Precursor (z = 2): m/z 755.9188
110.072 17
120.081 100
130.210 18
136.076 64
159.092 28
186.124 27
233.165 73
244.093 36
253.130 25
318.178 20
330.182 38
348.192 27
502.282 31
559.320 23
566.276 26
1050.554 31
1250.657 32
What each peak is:
318.178 → y3 +NGK
559.320 → y6 +GAI
1050.554 → y10
348.192 → b3 +LFS
186.124 → y2-H2O
330.182 → b3-H2O
233.165 → a2
120.081 → imm. F
136.076 → imm. Y
Proposed peptide: LFSITNYLGAINGK [strong]
Theoretical neutral mass: 1509.8191 Da
Mass error: +2.6 ppm
Bonds covered: 4 of 13
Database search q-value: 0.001
Precursor neutral mass: 1509.823 Da
Stretches of unproven order: L1-S3, T5-L8, G9-I11, N12-K14

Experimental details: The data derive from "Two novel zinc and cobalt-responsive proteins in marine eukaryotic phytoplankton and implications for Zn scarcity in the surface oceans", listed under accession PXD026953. Recorded for this sample: organism: Thalassiosira pseudonana; strain: CCMP1335; material: whole cells; treatment: zinc added (no cobalt); time: log phase; medium: EDTA-buffered trace metal seawater medium. The protease here was trypsin. Mass spectrometer used: Q Exactive.